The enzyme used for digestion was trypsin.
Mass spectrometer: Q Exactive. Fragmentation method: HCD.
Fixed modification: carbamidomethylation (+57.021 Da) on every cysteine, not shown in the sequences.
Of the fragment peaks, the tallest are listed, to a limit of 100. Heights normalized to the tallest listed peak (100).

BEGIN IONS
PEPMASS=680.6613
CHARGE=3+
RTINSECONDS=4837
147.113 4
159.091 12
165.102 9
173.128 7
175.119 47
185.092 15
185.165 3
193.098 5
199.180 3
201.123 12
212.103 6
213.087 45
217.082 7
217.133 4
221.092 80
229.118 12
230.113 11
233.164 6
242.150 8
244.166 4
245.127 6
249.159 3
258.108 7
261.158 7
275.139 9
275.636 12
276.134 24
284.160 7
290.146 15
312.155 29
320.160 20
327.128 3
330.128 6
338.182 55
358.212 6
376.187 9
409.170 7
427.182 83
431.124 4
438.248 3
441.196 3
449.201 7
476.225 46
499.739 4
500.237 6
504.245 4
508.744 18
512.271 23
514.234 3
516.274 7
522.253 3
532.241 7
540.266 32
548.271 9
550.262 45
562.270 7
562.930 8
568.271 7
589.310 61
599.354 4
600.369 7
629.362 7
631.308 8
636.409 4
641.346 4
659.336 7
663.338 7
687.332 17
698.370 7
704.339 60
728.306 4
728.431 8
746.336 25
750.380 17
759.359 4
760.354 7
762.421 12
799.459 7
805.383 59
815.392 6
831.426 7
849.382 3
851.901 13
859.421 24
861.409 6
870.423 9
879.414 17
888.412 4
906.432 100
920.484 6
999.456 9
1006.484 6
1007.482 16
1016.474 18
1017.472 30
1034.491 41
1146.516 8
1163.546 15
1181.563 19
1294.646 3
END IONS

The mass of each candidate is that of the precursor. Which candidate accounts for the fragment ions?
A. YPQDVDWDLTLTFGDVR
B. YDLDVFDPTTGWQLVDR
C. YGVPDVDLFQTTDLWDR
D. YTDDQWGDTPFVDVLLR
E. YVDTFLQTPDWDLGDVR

Selected: C, YGVPDVDLFQTTDLWDR. Matches (b and y ions) = 1 for A, 2 for B, 17 for C, 1 for D and 1 for E.

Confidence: 99%
Peak annotations: {"W immonium": 159.091, "y_1": 175.119, "internal PD-CO": 185.092, "a_2": 193.098, "internal DL-CO": 201.123, "internal QT-H2O": 212.103, "internal PD": 213.087, "internal TD": 217.082, "b_2": 221.092, "internal DL": 229.118, "internal QT": 230.113, "internal LF-CO": 233.164, "internal LF": 261.158, "internal FQ": 276.134, "y_2": 290.146, "internal VPD": 312.155, "b_3": 320.160, "internal DVD": 330.128, "internal DLF": 376.187, "internal PDVD": 427.182, "y_3": 476.225, "a_5": 504.245, "y_8-H2O^2+": 508.744, "b_5-H2O": 514.234, "b_5": 532.241, "internal PDVDL": 540.266, "y_4": 589.310, "b_6": 631.308, "internal PDVDLF": 687.332, "y_5": 704.339, "b_7": 746.336, "y_6": 805.383, "a_8": 831.426, "y_14-H2O^2+": 851.901, "b_8": 859.421, "y_7": 906.432, "b_9": 1006.484, "y_8-H2O": 1016.474, "y_8-NH3": 1017.472, "y_8": 1034.491, "y_9-H2O": 1163.546, "y_9": 1181.563, "y_10": 1294.646}
Probable second peptide in the scan: ASPFLLQYIQESIPDYR, charge 3, m/z 680.69; its peaks: y_2 338.182, y_4 550.262, b_6 629.362, y_6 750.380, b_8 920.484, y_8 1007.482